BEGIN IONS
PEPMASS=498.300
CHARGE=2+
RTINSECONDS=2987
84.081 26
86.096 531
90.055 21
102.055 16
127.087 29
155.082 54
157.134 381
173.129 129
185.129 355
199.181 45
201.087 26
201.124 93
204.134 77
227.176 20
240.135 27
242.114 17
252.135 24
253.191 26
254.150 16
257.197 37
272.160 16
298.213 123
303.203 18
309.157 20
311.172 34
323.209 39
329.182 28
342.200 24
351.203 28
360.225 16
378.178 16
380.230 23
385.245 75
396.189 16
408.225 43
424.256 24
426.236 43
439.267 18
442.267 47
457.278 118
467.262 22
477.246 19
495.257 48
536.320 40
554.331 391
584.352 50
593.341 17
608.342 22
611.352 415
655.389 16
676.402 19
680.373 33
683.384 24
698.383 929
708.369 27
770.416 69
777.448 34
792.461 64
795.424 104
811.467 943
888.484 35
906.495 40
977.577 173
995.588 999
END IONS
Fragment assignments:
mz,ion
204.134,y2 +GK
303.203,y3 +V
360.225,y4 +G
457.278,y5 +P
554.331,y6 +P
611.352,y7 +G
698.383,y8 +S
811.467,y9 +L
185.129,b2 +AL
298.213,b3 +L
385.245,b4 +S
442.267,b5 +G
792.461,b9
680.373,y8-H2O
424.256,b5-H2O
157.134,a2
995.588,precursor
127.087,int GP-CO
155.082,int GP
199.181,int LL-CO
227.176,int LL
242.114,int SGP
252.135,int GPP
254.150,int PGV
309.157,int GPPG
311.172,int PGVG
351.203,int PPGV
408.225,int PPGVG
84.081,immonium K-NH3
86.096,immonium L/I
Possible peptides: {"ALLSGPPGVGK": "99%"}
Elemental formula: C45H78N12O13; Theoretical neutral mass: 994.5811 Da; Observed mass: 994.585 Da; Residues whose order the peaks leave open: A1-L2, G10-K11
Another precursor seems to contribute: SLAKIYTEA/2 at m/z 498.28, with y1 90.055, b2 201.124, b3 272.160, b6 676.402, b7 777.448, y7 795.424, b8 906.495

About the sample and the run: The sample was obtained from Homo sapiens. Sample details: run type: fraction series; strain: SK-N-MC expressing HLA-A*02:01; material: cells; health: Ewing sarcoma; treatment: untreated; extract: HLA class I peptides (bb7.2 immunoprecipitation); fraction: 6. Enzyme: none (no digestion step). Instrument of acquisition: Orbitrap Fusion.